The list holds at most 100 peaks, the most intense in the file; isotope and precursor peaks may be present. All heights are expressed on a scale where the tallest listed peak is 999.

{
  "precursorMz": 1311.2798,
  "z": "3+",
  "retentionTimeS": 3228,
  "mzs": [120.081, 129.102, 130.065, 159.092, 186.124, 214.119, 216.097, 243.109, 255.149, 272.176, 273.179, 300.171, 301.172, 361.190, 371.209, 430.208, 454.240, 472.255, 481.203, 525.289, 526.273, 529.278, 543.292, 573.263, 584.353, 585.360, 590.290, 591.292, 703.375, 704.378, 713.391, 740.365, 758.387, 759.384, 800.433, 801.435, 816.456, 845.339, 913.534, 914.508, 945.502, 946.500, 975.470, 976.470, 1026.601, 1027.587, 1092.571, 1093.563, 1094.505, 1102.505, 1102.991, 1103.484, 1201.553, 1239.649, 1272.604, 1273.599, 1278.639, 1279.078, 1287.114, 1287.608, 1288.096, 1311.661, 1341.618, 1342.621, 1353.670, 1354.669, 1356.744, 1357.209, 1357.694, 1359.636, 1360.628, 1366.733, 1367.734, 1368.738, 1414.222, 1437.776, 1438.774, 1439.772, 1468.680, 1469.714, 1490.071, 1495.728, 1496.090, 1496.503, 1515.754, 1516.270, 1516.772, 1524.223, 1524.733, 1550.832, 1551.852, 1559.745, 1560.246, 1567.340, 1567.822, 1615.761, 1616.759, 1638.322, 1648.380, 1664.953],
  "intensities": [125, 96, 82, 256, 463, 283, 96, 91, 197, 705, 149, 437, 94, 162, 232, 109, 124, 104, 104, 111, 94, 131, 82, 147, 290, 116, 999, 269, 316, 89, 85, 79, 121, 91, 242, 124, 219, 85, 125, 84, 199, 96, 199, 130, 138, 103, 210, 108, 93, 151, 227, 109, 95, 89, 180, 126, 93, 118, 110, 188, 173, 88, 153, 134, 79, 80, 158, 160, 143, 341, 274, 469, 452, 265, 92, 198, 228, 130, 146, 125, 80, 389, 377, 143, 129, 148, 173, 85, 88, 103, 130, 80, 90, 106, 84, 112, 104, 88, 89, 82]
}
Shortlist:
1. NVFSVQYHPEASPGPNDSNYLFDNFFELIKNSQN - 0.99
Mods: none
Matched intensity: 35%
Cleavages seen: 11 of 33
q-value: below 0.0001
Species: Cellulophaga lytica
Precursor neutral mass: 3930.818 Da
Fragment annotation:
590.29	y5
186.12	a2
1359.64	b12
703.38	y6
214.12	b2
1360.63	b12 iso1
591.29	y5 iso1
816.46	y7
1092.57	y9
975.47	b8
945.50	y8
1287.61	y22^2 iso1
1272.60	b11
361.19	b3
1341.62	b12-H2O
573.26	y5-NH3
1342.62	b12-H2O iso1
529.28	b5-H2O
976.47	b8 iso1
1273.60	b11 iso1
120.08	F immonium
1287.11	y22^2
430.21	b4-H2O
481.20	int(PGPND)
946.50	y8 iso1
243.11	y2-H2O
1239.65	y10
704.38	y6 iso1

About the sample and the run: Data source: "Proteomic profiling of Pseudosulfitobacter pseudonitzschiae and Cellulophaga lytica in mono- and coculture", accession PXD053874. The study covers Cellulophaga lytica and Pseudosulfitobacter pseudonitzschiae. Conditions of this sample: material: cells from agar colonies; medium: RMAR agar (1.2% agar). Proteins were cut into peptides with trypsin. Recorded with HCD fragmentation (instrument: Orbitrap Exploris 480).